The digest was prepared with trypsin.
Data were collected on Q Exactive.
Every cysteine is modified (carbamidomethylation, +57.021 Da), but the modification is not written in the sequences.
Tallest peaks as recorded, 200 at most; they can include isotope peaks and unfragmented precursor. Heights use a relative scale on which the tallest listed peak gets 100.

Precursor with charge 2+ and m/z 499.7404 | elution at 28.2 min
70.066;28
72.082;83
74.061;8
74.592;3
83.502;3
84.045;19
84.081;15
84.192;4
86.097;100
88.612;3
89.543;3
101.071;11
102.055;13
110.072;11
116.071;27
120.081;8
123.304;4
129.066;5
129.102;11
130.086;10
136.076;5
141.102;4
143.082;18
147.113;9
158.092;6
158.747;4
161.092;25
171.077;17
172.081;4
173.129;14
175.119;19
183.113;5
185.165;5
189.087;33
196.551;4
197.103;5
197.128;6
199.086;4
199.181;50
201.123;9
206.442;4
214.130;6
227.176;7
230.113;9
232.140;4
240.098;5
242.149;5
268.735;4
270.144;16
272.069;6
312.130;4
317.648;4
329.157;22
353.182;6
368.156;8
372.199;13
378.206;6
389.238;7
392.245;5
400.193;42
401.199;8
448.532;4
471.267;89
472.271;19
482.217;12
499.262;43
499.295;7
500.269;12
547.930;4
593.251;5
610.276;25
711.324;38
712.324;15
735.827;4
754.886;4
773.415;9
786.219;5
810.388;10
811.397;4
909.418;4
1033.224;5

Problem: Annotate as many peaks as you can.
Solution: 175.12 [y1]; 482.22 [y3]; 610.28 [y4]; 711.32 [y5]; 810.39 [y6]; 189.09 [b2]; 158.09 [y1-NH3]; 593.25 [y4-NH3]; 171.08 [b2-H2O]; 270.14 [b3-H2O]; 161.09 [a2]; 72.08 [imm. V]; 74.06 [imm. T]; 84.05 [imm. Q-NH3]; 101.07 [imm. Q]; 120.08 [imm. F]; 172.08 [b2-H2O iso1]; 712.32 [y5 iso1]; 811.40 [y6 iso1]

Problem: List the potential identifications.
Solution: STVTQCFR
Posterior probability: 0.99